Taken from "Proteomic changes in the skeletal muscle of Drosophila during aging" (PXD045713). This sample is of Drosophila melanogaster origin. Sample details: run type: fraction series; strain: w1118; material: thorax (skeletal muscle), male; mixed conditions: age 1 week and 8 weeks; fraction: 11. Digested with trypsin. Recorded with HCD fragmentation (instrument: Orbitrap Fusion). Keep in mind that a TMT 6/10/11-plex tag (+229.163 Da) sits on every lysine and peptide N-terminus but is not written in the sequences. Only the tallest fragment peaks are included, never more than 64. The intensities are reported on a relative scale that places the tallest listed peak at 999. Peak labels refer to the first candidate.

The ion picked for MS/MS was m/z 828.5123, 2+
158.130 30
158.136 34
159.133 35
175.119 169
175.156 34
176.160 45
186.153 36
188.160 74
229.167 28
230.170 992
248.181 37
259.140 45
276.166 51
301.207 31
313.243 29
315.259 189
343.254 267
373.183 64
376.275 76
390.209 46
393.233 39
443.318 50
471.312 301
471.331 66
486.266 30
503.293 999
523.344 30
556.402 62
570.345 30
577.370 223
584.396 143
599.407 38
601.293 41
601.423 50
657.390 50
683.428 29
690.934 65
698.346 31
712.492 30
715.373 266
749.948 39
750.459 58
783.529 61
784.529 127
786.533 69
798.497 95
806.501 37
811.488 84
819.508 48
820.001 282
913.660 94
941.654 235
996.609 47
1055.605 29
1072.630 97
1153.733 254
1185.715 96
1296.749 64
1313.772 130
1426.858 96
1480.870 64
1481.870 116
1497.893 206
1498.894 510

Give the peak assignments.
y1	175.119
intact tag	230.170
y2-NH3	259.140
y2	276.166
a1	315.259
b1	343.254
y3-NH3	373.183
y3	390.209
a2	443.318
b2	471.312
y4-NH3	486.266
y4	503.293
a3	556.402
int. KPD	570.345
b6^2	577.370
b3	584.396
int. QLK	599.407
y5-NH3	601.293
y9^2	657.390
int. LKPD	683.428
b8^2	690.934
y6-NH3	698.346
y6	715.373
parent-H2O^2	819.508
parent-NH3^2	820.001
a4	913.660
b4	941.654
y7-NH3	1055.605
y7	1072.630
b6	1153.733
y8	1185.715
y9-NH3	1296.749
y9	1313.772

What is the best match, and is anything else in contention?
LQLKPDLNTR [0.99]